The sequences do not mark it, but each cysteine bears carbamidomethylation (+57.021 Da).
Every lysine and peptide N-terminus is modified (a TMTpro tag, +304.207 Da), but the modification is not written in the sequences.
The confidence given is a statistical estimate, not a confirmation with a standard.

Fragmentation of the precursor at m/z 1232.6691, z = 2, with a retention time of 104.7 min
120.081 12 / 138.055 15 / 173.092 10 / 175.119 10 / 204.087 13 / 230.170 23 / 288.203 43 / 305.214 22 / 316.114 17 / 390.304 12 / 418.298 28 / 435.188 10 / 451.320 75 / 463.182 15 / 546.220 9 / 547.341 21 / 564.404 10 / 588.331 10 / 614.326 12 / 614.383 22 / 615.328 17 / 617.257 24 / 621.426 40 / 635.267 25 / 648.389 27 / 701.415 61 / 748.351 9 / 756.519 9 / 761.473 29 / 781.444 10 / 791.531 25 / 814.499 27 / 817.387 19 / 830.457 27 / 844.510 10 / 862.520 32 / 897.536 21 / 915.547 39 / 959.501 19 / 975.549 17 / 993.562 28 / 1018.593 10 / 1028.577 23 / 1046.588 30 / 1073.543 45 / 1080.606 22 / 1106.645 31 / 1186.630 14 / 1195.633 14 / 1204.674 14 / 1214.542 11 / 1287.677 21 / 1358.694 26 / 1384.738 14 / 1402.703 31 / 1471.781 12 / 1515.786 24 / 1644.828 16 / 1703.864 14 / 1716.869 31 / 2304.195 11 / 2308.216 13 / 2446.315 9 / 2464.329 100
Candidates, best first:
#1 IETITMIYDCEGLGLK, 0.99
PTMs: only the fixed ones
Share of listed intensity explained: 44%
Protein match: SEC14-like protein 2 (Sec14l2, Q99MS0)
Measured neutral mass: 2463.324 Da
Peak assignments:
parent: 2464.329
y1: 451.320
y3: 621.426
b5: 862.520
b7: 1106.645
b4: 761.473
b1: 418.298
b6: 993.562
b3: 648.389
y9: 1358.694
y5: 791.531
y7: 1080.606
whole tag: 305.214
b2: 547.341
y14²⁺: 959.501
b6-H2O: 975.549
b9: 1384.738
y8: 1195.633
y12: 1703.864
a1: 390.304
y10: 1471.781
b5-H2O: 844.510
y2: 564.404

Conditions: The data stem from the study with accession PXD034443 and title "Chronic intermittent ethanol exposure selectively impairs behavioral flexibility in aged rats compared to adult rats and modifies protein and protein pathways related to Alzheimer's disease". Organism(s): Rattus norvegicus. Recorded for this sample: material: hippocampus; time: young adult (8 weeks old at start); tmt mix: ethanol gavage and water gavage rats; fraction: 8. Cleavage enzyme: trypsin. Source instrument: Q Exactive HF.